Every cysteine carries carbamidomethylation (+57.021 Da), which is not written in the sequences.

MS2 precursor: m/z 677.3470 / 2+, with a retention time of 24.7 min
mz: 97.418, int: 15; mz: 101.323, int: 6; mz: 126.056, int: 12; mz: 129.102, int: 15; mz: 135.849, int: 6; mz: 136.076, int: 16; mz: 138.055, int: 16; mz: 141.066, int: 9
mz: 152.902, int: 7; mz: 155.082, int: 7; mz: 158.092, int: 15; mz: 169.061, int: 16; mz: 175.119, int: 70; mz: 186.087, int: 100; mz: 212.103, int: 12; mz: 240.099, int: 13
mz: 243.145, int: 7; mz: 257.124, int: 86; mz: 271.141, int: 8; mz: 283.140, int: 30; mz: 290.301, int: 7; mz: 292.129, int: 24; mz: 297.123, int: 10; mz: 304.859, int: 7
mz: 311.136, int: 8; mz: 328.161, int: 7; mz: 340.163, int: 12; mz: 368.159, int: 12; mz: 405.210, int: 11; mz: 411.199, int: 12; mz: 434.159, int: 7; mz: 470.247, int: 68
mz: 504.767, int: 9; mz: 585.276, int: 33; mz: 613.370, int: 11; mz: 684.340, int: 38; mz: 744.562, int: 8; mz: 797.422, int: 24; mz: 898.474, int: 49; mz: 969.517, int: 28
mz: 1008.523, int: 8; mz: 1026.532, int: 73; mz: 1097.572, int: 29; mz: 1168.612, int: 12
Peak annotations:
ion	m/z
b2	186.087
b3	257.124
y10	1026.532
y1	175.119
y4	470.247
y8	898.474
y6	684.340
y5	585.276
y11	1097.572
y9	969.517
y7	797.422
b2-NH3	169.061
a2	158.092
b3-NH3	240.099
y12	1168.612
b5-NH3	368.159
y10-H2O²⁺	504.767
y10-H2O	1008.523
b4-NH3	311.136
internal-AAGA	271.141
b4	328.161
Best candidate: ANAAGATLVDGTHR
Est. probability: 99%
Competing matches: none in contention
Elemental formula: C55H92N20O20
Precursor mass error: -0.2 ppm
Backbone bonds with an ion: 10 of 13
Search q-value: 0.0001

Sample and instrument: The digesting enzyme was trypsin. Instrument: Q Exactive (fragmentation by HCD).